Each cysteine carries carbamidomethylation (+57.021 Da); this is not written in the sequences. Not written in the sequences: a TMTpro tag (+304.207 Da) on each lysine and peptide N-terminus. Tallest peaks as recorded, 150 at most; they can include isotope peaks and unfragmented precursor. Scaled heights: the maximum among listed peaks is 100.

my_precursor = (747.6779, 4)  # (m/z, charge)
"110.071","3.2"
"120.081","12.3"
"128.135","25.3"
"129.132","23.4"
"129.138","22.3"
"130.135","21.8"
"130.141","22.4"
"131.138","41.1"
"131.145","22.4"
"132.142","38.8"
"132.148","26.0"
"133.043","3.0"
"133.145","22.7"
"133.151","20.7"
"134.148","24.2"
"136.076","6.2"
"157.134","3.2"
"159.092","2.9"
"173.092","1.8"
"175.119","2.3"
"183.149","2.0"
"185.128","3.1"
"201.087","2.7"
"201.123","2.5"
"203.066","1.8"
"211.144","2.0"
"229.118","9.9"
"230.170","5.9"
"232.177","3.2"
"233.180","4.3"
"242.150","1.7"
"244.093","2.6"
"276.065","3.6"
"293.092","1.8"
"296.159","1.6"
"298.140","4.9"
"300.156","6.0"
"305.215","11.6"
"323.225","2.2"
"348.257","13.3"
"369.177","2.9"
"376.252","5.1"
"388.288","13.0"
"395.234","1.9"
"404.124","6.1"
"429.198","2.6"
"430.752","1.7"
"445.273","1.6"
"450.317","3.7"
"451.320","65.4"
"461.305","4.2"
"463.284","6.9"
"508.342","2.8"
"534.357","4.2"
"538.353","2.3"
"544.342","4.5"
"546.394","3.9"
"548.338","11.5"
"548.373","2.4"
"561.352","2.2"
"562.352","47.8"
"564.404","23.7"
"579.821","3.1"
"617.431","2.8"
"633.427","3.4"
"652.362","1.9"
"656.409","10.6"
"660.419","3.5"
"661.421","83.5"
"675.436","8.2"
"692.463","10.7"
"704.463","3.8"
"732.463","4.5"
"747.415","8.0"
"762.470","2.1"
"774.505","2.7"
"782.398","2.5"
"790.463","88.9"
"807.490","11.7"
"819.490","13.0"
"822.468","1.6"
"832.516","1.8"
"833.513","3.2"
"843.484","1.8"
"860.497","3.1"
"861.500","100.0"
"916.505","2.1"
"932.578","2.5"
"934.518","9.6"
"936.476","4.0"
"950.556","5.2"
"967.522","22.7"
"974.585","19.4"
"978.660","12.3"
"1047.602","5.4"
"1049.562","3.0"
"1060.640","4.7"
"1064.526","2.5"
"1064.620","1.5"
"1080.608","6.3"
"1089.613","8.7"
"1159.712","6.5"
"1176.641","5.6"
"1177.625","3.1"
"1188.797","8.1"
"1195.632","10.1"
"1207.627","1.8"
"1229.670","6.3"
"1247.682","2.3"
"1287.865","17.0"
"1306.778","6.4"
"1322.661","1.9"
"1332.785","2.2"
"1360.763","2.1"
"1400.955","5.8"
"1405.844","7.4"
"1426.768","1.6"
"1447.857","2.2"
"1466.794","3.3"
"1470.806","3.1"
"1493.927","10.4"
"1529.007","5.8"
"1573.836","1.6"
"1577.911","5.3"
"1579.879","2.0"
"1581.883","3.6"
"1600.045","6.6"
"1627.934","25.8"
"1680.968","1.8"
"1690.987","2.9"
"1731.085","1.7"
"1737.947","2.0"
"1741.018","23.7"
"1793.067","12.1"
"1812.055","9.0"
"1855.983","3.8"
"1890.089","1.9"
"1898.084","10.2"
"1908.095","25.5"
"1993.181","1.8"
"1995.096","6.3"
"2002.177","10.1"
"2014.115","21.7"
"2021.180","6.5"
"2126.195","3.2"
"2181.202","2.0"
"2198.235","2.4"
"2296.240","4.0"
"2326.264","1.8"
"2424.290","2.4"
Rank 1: ASVVEALDSALKDICDQIK
Match confidence: very strong
Runners-up: none
Elemental formula: C112[13C]21H226N26[15N]6O41S | Calculated monoisotopic mass: 2986.6831 Da | Matched intensity: 76% | From protein: Sorbin and SH3 domain-containing protein 2 (Sorbs2, O35413) | Residues: 819-837 | Organism: Rattus norvegicus | Measured neutral mass: 2986.682 Da | Residues the ladder does not order: none
Peak annotations:
b_6 861.500
b_5 790.463
b_4 661.421
y_1 451.320
b_3 562.352
reporter ion 131.138
reporter ion 132.142
reporter ion 132.148
y_8 1627.934
b_13 1908.095
reporter ion 128.135
reporter ion 134.148
y_2 564.404
y_9 1741.018
reporter ion 129.132
reporter ion 133.145
y_5 967.522
reporter ion 131.145
reporter ion 130.141
reporter ion 129.138
reporter ion 130.135
y_12 2014.115
reporter ion 133.151
b_7 974.585
a_1 348.257
b_12 1793.067
y_4 807.490
intact tag 305.215
internal-KD 548.338
y_3 692.463
y_7 1195.632
internal-VE 229.118
y_10 1812.055
b_8 1089.613
y_3-NH3 675.436
b_2 463.284
b_14 2021.180
b_10-H2O 1229.670
y_6 1080.608
internal-CDQ 404.124
internal-VEA 300.156
b_9 1176.641
b_1 376.252
b_3-H2O 544.342
internal-ALKD 732.463
a_3 534.357
b_16 2296.240
y_2-H2O 546.394
internal-SALK 704.463
internal-CD 276.065
a_4 633.427
internal-AL-CO 157.134
internal-AL 185.128
y_7-H2O 1177.625
Imm-C(cam) 133.043
internal-ALK 617.431
internal-LKDI 774.505
internal-EA 201.087
internal-EALD 429.198
internal-DQ 244.093
internal-VE-CO 201.123
b_17 2424.290
y_14 2198.235
b_10 1247.682
a_5 762.470
b_11 1360.763
b_15 2181.202
b_13-H2O 1890.089
a_14 1993.181
b_6-H2O 843.484
internal-EA-CO 173.092
internal-DS 203.066
internal-QI 242.150
b_2-H2O 445.273

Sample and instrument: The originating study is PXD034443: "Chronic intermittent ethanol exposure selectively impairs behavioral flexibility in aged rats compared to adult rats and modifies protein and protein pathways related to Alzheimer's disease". Derived from Rattus norvegicus. Experimental condition: material: hippocampus; time: aged (70 weeks old at start); tmt mix: ethanol gavage and water gavage rats; fraction: 8. Cleaved with trypsin. Note that the instrument was Q Exactive HF.